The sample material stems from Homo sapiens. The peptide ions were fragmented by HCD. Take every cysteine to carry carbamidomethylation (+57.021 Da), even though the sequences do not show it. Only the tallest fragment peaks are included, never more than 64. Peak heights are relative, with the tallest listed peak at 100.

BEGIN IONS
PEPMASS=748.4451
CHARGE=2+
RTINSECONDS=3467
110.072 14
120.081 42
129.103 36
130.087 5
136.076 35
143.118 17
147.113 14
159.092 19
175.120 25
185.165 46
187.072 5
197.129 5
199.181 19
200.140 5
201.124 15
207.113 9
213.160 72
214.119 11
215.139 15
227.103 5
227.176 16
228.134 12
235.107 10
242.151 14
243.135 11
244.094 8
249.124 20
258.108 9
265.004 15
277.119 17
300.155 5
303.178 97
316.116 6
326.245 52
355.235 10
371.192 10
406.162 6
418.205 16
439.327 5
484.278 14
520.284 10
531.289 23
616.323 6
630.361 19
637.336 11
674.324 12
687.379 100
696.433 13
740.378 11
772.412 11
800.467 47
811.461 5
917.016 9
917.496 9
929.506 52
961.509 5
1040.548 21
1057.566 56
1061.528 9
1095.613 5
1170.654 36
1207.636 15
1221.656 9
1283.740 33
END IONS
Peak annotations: 687.38 [y6], 303.18 [y2], 213.16 [b2], 1057.57 [y9], 326.25 [b3], 929.51 [y8], 800.47 [y7], 185.17 [a2], 1170.65 [y10], 1283.74 [y11], 175.12 [y1], 531.29 [y4], 1040.55 [y9-NH3], 630.36 [y5], 199.18 [internal IL-CO], 418.21 [y3], 227.18 [internal IL], 215.14 [internal EI-CO], 242.15 [internal LQ], 484.28 [internal LLQE], 696.43 [b6], 243.14 [internal EI], 355.24 [internal LLQ], 520.28 [y9-H2O²⁺], 371.19 [internal LQE], 258.11 [internal QE], 244.09 [internal DQ], 300.16 [internal EIG], 439.33 [b4]
Peptide call: VILLQEIGVLDQR
Conf.: confident
PTMs: none
Elemental formula: C67H118N18O20
Precursor mass error: -0.9 ppm
Share of listed intensity explained: 66%
Bond coverage: 11 of 12
Measured neutral mass: 1494.876 Da
Order taken from the database: V1-I2